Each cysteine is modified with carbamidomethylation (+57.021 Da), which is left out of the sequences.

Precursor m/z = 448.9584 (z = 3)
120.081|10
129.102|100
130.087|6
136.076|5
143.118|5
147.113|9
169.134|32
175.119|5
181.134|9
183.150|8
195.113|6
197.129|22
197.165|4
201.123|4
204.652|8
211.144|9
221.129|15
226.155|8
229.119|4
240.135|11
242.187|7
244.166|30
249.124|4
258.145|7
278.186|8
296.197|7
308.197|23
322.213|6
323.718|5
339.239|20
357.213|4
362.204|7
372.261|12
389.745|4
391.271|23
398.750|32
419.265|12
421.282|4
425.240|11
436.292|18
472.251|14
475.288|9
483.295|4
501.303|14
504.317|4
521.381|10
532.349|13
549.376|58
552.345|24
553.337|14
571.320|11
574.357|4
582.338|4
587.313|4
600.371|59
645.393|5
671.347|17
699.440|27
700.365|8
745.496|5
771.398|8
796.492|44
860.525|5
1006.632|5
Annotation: 147.113 = y1 +K, 244.166 = y2 +P, 372.261 = y3 +K, 501.303 = y4 +E, 600.371 = y5 +V, 699.440 = y6 +V, 796.492 = y7 +P, 398.750 = y7++, 1006.632 = y9 +PL, 552.345 = y10++ +P, 242.187 = b2 +KL, 339.239 = b3 +P, 436.292 = b4 +P, 549.376 = b5 +L, 323.718 = b6++ +P, 745.496 = b7 +V, 129.102 = y1-H2O, 130.087 = y1-NH3, 226.155 = y2-H2O, 483.295 = y4-H2O, 389.745 = y7-H2O++, 322.213 = b3-NH3, 419.265 = b4-NH3, 532.349 = b5-NH3, 521.381 = a5, 169.134 = internal PV-CO, 183.150 = internal LP-CO, 195.113 = internal PP, 197.129 = internal PV, 201.123 = internal VE-CO, 211.144 = internal LP, 229.119 = internal VE, 240.135 = internal EK-H2O, 258.145 = internal EK, 296.197 = internal PVV, 308.197 = internal LPP, 357.213 = internal VEK, 421.282 = internal LPPL, 425.240 = internal PVVE, 504.317 = internal PPLPV, 553.337 = internal PVVEK
Best candidate: KLPPLPVVEKPK
Conf.: 99%
Monoisotopic mass: 1343.8541 Da
Mass error: -0.5 ppm
Cleavages seen: 10 of 11
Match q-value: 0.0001
From protein: Double-stranded RNA-binding protein Staufen homolog 2 (STAU2, Q9NUL3)
Location: 274-285
Species: Homo sapiens
Neutral mass: 1343.853 Da
Stretches of unproven order: K1-L2

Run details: Source organism: Homo sapiens. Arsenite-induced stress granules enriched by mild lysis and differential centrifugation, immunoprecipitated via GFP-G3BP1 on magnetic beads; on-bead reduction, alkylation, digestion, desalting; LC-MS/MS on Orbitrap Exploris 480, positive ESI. Experimental condition: material: stress granule immunoprecipitate; genotype: FUS wild type; treatment: anti-GFP pull-down (GFP-G3BP1); stress: sodium arsenite 0.5 mM. The protease used was trypsin. Recorded with HCD fragmentation (instrument: Orbitrap Exploris 480).